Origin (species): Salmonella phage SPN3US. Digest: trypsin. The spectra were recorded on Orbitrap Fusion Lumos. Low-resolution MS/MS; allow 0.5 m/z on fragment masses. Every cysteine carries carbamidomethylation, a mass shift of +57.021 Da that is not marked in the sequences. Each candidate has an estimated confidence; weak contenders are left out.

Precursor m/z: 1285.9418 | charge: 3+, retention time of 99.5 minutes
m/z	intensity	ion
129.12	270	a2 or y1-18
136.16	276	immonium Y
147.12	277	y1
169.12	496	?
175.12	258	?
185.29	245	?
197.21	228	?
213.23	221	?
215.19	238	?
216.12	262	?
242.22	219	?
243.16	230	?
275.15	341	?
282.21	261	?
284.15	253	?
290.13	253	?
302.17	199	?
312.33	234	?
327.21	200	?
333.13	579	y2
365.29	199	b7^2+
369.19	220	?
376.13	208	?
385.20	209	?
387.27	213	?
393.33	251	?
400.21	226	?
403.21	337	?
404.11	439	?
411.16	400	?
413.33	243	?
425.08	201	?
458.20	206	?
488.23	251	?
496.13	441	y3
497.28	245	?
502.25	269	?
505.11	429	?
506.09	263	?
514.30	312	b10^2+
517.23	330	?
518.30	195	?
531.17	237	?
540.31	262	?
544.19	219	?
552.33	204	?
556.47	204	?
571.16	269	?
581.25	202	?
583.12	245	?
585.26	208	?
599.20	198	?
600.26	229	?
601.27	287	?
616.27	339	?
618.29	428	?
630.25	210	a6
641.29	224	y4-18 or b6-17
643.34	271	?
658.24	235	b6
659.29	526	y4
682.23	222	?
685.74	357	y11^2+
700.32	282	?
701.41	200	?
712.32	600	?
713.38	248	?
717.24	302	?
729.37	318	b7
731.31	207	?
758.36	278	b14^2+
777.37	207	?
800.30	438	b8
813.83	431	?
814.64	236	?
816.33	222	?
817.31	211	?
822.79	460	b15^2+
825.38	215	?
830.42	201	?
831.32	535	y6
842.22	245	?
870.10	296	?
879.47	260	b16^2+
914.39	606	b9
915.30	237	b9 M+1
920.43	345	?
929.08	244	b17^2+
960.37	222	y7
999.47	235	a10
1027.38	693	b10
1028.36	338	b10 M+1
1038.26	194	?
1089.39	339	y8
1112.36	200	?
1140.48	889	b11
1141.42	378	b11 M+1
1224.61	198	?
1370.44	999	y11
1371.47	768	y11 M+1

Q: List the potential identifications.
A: GVDDRDAANLLTNCEIVVDSSQLPALEEGDYYWK
Conf.: 99%

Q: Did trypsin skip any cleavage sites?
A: The count is 1, after R5.

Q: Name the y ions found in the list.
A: y1, y2, y3, y4, y6, y7, y8 and y11.